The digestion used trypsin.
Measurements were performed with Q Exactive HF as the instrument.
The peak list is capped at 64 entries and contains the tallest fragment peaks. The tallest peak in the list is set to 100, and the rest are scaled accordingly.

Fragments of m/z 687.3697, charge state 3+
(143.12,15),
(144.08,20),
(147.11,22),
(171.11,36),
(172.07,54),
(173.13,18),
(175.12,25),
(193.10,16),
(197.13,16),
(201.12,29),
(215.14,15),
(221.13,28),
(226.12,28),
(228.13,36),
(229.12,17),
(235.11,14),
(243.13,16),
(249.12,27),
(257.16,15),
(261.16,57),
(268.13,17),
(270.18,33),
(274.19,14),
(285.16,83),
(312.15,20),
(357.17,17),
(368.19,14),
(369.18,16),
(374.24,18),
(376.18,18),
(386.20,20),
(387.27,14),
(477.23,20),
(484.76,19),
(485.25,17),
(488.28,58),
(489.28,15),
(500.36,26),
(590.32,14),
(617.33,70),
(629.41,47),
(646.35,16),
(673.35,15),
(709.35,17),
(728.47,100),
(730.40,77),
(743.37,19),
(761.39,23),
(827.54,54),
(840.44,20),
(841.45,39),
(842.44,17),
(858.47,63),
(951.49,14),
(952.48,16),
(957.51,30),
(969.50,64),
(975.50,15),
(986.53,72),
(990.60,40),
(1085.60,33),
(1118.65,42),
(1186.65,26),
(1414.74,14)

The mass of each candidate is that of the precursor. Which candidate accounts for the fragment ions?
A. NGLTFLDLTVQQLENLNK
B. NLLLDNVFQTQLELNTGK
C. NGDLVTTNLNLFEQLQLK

Option: A; peptide: NGLTFLDLTVQQLENLNK. Matches (b and y ions) = 17 for A, 2 for B and 3 for C.

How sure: 0.99
Fragment matches: [(143.12, "internal GL-28"), (144.08, "a2"), (147.11, "y1"), (171.11, "internal GL"), (172.07, "b2"), (173.13, "internal TV-28"), (197.13, "internal LT-18"), (201.12, "internal TV"), (215.14, "internal LT"), (221.13, "internal TF-28"), (228.13, "internal VQ"), (229.12, "internal LD"), (243.13, "internal LE"), (249.12, "internal TF"), (257.16, "a3"), (261.16, "y2"), (268.13, "b3-17"), (285.16, "b3"), (357.17, "internal LEN"), (368.19, "b4-18"), (369.18, "b4-17"), (374.24, "y3"), (376.18, "internal FLD"), (386.20, "b4"), (477.23, "internal TFLD"), (484.76, "y8-18^2"), (485.25, "y8-17^2"), (488.28, "y4"), (617.33, "y5"), (646.35, "b6"), (730.40, "y6"), (743.37, "b7-18"), (761.39, "b7"), (840.44, "y7-18"), (841.45, "y7-17"), (858.47, "y7"), (957.51, "b9-18"), (969.50, "y8-17"), (975.50, "b9"), (986.53, "y8"), (1085.60, "y9"), (1186.65, "y10"), (1414.74, "y12")]